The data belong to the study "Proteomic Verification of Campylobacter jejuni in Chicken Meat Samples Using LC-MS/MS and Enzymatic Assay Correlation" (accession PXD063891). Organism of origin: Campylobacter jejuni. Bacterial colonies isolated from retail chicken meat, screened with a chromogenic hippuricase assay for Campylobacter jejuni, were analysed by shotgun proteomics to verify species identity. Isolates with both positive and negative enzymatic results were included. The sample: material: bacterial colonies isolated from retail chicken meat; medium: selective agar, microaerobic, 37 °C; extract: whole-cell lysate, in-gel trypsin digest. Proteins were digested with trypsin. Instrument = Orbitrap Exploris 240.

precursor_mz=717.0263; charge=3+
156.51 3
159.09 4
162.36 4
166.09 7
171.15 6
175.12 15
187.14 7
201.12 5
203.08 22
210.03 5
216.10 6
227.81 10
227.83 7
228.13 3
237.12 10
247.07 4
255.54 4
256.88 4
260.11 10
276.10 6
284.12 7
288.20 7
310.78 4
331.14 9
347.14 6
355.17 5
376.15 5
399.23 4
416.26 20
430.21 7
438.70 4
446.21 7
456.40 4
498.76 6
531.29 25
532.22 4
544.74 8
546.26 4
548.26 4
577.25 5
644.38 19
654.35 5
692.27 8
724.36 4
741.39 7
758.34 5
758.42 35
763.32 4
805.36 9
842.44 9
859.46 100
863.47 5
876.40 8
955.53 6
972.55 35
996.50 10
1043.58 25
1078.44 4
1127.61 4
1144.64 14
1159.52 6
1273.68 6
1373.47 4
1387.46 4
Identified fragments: y1+ +R (175.12), y2+ +I (288.20), y3+ +Q (416.26), y4+ +D (531.29), y5+ +L (644.38), y6+ +N (758.42), y7+ +T (859.46), y8+ +I (972.55), y9+ +A (1043.58), y10+ +T (1144.64), y11+ +E (1273.68), b3+ +GAM (260.11), b4+ +A (331.14), b5+ +V (430.21), b6+ +M[+15.9949] (577.25), b7+ +D (692.27), b8+ +I (805.36), b9+ +A (876.40), y3-NH3+ (399.23), y6-NH3+ (741.39), y7-NH3+ (842.44), y8-NH3+ (955.53), y10-NH3+ (1127.61), b12-H2O+ (1159.52), internal-AM (203.08), internal-TN (216.10), internal-NL (228.13), internal-M[+15.9949]DI (376.15)
Best hit: GAMAVM[+15.9949]DIAETAITNLDQIR
Probability: 60%
Also possible: GAM[+15.9949]AVMDIAETAITNLDQIR 40%
Observed mass: 2148.057 Da